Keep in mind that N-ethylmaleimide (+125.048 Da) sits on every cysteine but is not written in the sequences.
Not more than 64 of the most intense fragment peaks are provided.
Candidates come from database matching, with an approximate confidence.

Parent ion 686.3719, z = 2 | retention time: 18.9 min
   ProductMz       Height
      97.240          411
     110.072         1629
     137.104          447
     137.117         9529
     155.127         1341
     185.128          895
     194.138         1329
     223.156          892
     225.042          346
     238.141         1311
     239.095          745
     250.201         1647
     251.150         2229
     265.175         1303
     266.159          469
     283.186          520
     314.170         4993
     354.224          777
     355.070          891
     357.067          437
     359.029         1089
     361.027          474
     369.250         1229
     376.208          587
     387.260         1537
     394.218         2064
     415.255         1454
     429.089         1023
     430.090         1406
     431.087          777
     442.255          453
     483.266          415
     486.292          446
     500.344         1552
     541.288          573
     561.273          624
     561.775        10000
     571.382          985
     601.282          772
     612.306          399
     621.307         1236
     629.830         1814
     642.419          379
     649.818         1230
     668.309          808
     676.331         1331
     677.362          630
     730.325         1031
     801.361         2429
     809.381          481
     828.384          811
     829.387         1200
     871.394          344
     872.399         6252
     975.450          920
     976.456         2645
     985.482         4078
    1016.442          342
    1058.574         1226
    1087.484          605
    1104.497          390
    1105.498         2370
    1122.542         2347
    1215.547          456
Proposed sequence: IK[+8.0142]HLAAEATDER[+10.0083] 99%
PTMs: a heavy SILAC label on K2 and a heavy SILAC label on R12 | Molecular formula: C45[13C]12H96N12[15N]6O20 | Monoisotopic mass: 1370.7273 Da | Mass error: +1.4 ppm | Intensity explained: 51% | Bond coverage: 9 of 11 | Protein: 60S ribosomal export protein NMD3 (Nmd3, Q9UB80) | Location: 433-444 | Protein's organism: Drosophila melanogaster
Matched peaks:
185.13  y1
314.17  y2
601.28  y5
730.33  y6
801.36  y7
872.40  y8
985.48  y9
1122.54  y10
561.78  y10²⁺
629.83  y11²⁺
250.20  b2
387.26  b3
500.34  b4
571.38  b5
642.42  b6
1058.57  b10
369.25  b3-H2O
677.36  prec-H2O²⁺
223.16  internal HL-CO
251.15  internal HL
110.07  imm(H)

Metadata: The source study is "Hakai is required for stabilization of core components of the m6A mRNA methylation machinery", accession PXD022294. Sample source (organism): Drosophila melanogaster. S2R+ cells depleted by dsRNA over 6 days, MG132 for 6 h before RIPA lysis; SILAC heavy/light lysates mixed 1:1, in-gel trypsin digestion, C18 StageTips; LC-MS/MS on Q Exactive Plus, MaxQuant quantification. Sample details: strain: S2R+; material: cells; silac mix: Hakai knockdown (heavy) vs lacZ control knockdown (light), forward. The digest was prepared with trypsin. Spectra were recorded on Q Exactive Plus using HCD fragmentation.